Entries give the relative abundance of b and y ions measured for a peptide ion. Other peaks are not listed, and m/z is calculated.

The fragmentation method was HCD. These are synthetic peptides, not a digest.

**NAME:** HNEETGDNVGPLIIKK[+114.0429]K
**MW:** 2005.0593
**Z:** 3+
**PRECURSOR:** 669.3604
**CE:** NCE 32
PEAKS
"147.11","6" <y1>;
"252.11","25" <b2>;
"306.12","1" <b5++>;
"372.26","4" <y5++>;
"381.15","7" <b3>;
"389.25","35" <y2>;
"392.15","2" <b7++>;
"428.80","3" <y6++>;
"449.17","7" <b8++>;
"477.33","47" <y7++>;
"498.70","10" <b9++>;
"505.84","47" <y8++>;
"510.19","21" <b4>;
"517.35","40" <y3>;
"527.22","7" <b10++>;
"555.37","5" <y9++>;
"575.74","3" <b11++>;
"611.24","15" <b5>;
"612.40","6" <y10++>;
"630.43","56" <y4>;
"632.28","3" <b12++>;
"668.26","12" <b6>;
"669.91","1" <y11++>;
"688.83","1" <b13++>;
"698.42","3" <y12++>;
"743.51","43" <y5>;
"748.94","4" <y13++>;
"783.29","43" <b7>;
"813.46","3" <y14++>;
"856.60","19" <y6>;
"877.99","5" <y15++>;
"897.33","100" <b8>;
"935.01","6" <y16++>;
"953.65","42" <y7>;
"996.40","20" <b9>;
"1010.67","57" <y8>;
"1053.42","35" <b10>;
"1109.74","3" <y9>;
"1223.78","1" <y10>;
"1263.56","5" <b12>;
"1395.83","1" <y12>
END

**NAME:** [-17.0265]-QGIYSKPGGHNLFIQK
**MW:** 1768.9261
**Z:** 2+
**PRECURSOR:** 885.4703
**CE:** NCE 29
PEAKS
"147.11","7" <y1>;
"275.17","23" <y2>;
"282.14","5" <b3>;
"388.26","15" <y3>;
"445.21","15" <b4>;
"504.75","1" <b10++>;
"532.24","22" <b5>;
"535.32","12" <y4>;
"555.81","6" <y10++>;
"561.77","13" <b11++>;
"618.31","17" <b12++>;
"619.85","12" <y11++>;
"648.41","5" <y5>;
"660.34","3" <b6>;
"663.37","9" <y12++>;
"691.85","13" <b13++>;
"744.90","7" <y13++>;
"748.39","7" <b14++>;
"757.39","4" <b7>;
"762.45","6" <y6>;
"812.42","8" <b15++>;
"899.51","3" <y7>;
"956.53","4" <y8>;
"1008.49","4" <b10>;
"1013.55","6" <y9>;
"1110.61","100" <y10>;
"1122.53","3" <b11>;
"1235.62","6" <b12>;
"1238.70","7" <y11>;
"1325.73","5" <y12>;
"1382.69","10" <b13>;
"1495.77","13" <b14>;
"1623.83","1" <b15>
END

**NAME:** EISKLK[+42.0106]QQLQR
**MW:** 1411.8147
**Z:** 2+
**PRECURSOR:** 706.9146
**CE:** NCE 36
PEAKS
"175.12","38" <y1>;
"243.13","15" <b2>;
"303.18","16" <y2>;
"416.26","19" <y3>;
"421.75","2" <y6++>;
"542.34","11" <y8++>;
"544.32","24" <y4>;
"571.34","9" <b5>;
"585.85","20" <y9++>;
"672.38","48" <y5>;
"842.48","93" <y6>;
"955.57","100" <y7>;
"1083.66","19" <y8>;
"1170.70","46" <y9>
END

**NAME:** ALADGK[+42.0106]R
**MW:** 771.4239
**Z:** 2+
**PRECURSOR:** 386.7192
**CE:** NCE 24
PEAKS
"175.12","2" <y1>;
"185.13","33" <b2>;
"256.17","3" <b3>;
"294.66","2" <y5++>;
"351.20","4" <y6++>;
"402.25","19" <y3>;
"517.27","27" <y4>;
"588.31","100" <y5>;
"701.39","2" <y6>
END